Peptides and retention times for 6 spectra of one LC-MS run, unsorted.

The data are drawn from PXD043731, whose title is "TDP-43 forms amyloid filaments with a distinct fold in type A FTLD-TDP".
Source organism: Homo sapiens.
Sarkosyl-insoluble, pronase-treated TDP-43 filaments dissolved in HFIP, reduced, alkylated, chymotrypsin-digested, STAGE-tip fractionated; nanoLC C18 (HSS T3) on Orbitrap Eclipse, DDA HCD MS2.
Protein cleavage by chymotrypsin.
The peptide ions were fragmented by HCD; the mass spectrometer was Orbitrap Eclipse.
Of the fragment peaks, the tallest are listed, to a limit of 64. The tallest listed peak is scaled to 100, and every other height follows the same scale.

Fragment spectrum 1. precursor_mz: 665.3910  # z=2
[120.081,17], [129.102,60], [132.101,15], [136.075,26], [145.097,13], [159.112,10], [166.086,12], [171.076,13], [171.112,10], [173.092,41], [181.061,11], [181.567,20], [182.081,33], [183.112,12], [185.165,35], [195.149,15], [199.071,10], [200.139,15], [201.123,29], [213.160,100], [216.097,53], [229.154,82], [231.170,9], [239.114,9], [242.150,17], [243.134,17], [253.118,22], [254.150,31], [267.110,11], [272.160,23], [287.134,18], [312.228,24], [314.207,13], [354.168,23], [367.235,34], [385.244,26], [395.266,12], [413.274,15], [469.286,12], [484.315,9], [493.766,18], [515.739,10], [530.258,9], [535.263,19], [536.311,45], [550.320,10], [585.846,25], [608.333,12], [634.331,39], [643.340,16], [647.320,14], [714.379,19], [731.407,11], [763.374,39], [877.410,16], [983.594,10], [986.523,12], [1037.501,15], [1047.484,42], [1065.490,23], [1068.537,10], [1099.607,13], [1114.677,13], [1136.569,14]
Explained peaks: 132.101 y1 +L, 231.170 y2 +V, 1114.677 y11, 216.097 b2 +SQ, 287.134 b3 +A, 530.258 b5 +KD, 643.340 b6 +L, 714.379 b7 +A, 986.523 b10 +KGS, 493.766 b10²⁺, 1099.607 b11 +I, 213.160 y2-H2O, 413.274 y4-H2O, 199.071 b2-NH3
Rank 1: SQAKDLAKGSIVL [very high]
Eluted at 50.6 min

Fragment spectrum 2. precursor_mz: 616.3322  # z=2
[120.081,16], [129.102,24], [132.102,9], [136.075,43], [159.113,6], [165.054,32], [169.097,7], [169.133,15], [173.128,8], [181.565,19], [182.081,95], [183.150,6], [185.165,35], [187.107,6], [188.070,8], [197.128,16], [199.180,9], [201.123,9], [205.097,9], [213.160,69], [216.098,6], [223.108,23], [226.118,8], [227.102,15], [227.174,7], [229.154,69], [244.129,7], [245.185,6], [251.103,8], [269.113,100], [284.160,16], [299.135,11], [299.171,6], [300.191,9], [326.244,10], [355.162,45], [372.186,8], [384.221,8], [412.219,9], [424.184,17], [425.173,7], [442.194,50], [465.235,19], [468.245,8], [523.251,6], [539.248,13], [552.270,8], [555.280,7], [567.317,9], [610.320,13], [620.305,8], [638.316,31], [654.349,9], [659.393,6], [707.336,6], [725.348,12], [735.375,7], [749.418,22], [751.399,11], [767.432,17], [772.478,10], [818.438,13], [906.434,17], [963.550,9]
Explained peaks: 182.081 y1 +Y, 269.113 y2 +S, 465.235 y4 +PV, 552.270 y5 +S, 213.160 b2 +VL, 326.244 b3 +L, 767.432 b7, 963.550 b9 +PV, 251.103 y2-H2O, 749.418 b7-H2O, 185.165 a2, 284.160 internal SPV, 355.162 internal PEQ, 412.219 internal QSPV, 442.194 internal PEQS, 468.245 internal LPEQ, 539.248 internal PEQSP, 638.316 internal PEQSPV, 136.075 imm Y
Rank 1: VLLPEQSPVSY [very high]
Eluted at 78.8 min

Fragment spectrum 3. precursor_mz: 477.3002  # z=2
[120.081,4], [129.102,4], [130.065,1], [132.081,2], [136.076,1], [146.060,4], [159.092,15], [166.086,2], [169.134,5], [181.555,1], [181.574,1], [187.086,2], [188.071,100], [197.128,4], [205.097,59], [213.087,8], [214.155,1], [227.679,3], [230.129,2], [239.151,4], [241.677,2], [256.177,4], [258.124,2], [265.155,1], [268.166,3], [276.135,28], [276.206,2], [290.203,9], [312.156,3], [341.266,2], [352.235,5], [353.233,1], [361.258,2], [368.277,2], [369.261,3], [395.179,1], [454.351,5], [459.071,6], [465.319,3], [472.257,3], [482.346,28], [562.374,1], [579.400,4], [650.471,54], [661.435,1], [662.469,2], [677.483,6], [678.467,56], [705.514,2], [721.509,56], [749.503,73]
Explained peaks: 205.097 y1 +W, 276.135 y2 +A, 472.257 y4 +PV, 256.177 b2 +VR, 369.261 b3 +I, 482.346 b4 +L, 241.677 b4²⁺, 579.400 b5 +P, 290.203 b5²⁺, 678.467 b6 +V, 749.503 b7 +A, 187.086 y1-H2O, 258.124 y2-H2O, 239.151 b2-NH3, 352.235 b3-NH3, 465.319 b4-NH3, 562.374 b5-NH3, 661.435 b6-NH3, 341.266 a3, 454.351 a4, 650.471 a6, 721.509 a7, 169.134 internal PV-CO, 197.128 internal PV, 268.166 internal PVA, 159.092 imm W
Rank 1: VRILPVAW [very high]
Eluted at 98.9 min

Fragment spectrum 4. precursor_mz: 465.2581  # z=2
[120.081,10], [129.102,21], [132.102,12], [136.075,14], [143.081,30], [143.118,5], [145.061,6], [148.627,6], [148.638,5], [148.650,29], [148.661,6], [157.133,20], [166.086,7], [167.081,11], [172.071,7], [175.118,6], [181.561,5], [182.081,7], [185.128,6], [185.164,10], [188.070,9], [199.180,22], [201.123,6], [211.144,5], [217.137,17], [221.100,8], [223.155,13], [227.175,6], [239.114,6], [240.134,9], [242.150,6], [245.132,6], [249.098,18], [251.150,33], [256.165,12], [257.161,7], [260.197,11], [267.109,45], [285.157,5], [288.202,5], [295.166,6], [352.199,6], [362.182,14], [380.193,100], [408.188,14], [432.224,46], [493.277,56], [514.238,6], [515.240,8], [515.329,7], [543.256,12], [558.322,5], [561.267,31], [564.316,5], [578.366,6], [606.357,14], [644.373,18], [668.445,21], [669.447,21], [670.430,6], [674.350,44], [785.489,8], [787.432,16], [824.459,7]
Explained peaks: 182.081 y1 +Y, 295.166 y2 +L, 432.224 y3 +H, 561.267 y4 +E, 674.350 y5 +I, 787.432 y6 +I, 143.081 b2 +AA, 256.165 b3 +I, 543.256 y4-H2O, 362.182 internal IEH-H2O, 380.193 internal IEH, 493.277 internal IIEH, 136.075 imm Y
Rank 1: AAIIEHLY [very high]
Eluted at 62.1 min

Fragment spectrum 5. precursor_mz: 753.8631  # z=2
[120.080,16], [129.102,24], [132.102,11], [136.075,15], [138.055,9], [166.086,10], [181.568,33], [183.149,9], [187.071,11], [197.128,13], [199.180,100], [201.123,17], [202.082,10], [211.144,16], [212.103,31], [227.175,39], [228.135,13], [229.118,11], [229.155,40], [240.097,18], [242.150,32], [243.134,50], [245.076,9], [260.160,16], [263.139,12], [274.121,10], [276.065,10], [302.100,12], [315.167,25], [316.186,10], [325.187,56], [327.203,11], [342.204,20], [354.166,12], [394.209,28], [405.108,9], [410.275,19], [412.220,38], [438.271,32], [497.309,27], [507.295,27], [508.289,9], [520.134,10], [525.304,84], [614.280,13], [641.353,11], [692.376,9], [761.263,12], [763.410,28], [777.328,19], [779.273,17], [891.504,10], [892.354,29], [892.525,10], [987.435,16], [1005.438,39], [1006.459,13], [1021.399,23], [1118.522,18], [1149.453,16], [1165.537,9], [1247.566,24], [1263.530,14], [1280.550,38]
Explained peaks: 132.102 y1 +L, 260.160 y2 +Q, 1280.550 y10, 227.175 b2 +IL, 342.204 b3 +D, 1005.438 b8, 1118.522 b9 +L, 1247.566 b10 +E, 242.150 y2-H2O, 243.134 y2-NH3, 1263.530 y10-NH3, 987.435 b8-H2O, 199.180 a2, 405.108 internal DEC[+57.0215], 520.134 internal DEC[+57.0215]D
Rank 1: ILDEC[+57.0215]DKMLEQL [very high]
Eluted at 85.4 min

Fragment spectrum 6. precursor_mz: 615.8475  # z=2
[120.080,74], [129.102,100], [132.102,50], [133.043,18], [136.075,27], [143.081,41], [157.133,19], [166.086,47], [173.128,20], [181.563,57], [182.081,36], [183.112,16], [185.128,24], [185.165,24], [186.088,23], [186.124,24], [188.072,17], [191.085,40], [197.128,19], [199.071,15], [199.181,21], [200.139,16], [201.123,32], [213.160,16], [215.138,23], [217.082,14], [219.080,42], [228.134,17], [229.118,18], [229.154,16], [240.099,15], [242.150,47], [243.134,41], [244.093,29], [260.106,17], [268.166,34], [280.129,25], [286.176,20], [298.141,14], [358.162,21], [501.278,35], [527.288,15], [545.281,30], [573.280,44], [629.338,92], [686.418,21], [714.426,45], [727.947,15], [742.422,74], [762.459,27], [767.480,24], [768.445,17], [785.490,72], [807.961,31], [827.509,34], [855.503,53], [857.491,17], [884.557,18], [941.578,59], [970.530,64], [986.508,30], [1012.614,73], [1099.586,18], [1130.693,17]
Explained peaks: 132.102 y1 +L, 686.418 y6, 785.490 y7 +V, 884.557 y8 +V, 941.578 y9 +G, 1012.614 y10 +A, 219.080 b2 +SM, 545.281 b6, 986.508 b10, 1099.586 b11 +I, 767.480 y7-H2O, 191.085 a2, 228.134 internal AGV, 260.106 internal MAG
Rank 1: SMAGVVVRADIL [very high]
Eluted at 89.1 min